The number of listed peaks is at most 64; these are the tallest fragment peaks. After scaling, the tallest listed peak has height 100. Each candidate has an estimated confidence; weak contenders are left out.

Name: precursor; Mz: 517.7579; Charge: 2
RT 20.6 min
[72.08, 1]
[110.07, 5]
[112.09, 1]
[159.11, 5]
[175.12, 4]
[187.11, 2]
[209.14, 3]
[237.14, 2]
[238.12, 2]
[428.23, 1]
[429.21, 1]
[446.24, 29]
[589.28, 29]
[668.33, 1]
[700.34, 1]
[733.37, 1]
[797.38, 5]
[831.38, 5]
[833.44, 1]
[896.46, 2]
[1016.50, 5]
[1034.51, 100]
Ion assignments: 175.12 y1+; 446.24 y4+; 187.11 b2+; 589.28 b5+; 428.23 y4-H2O+; 429.21 y4-NH3+; 700.34 y6-NH3+; 831.38 y7-NH3+; 159.11 a2+; 1034.51 precursor+; 72.08 imm V; 112.09 imm R-NH3
Best hit: SVMRDPSSR
Conf.: good
Other possibilities: n/a
Formula: C40H71N15O15S
Precursor error: +3.6 ppm
Share of listed intensity explained: 86%
Cleavages seen: 3 of 8
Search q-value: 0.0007
Source protein: DNA replication licensing factor MCM5 (MCM5, P33992)
Residues: 417-425
Taxon: Homo sapiens
Observed mass: 1033.501 Da
Order taken from the database: S1-V2, M3-D5, P6-S8

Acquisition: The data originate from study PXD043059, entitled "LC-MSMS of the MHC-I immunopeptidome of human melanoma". In terms of species, the sample is from Homo sapiens. Recorded for this sample: extract: MHC class I immunoprecipitated peptides. Enzyme field: none; sample not digested. Mass spectrometer used: orbitrap.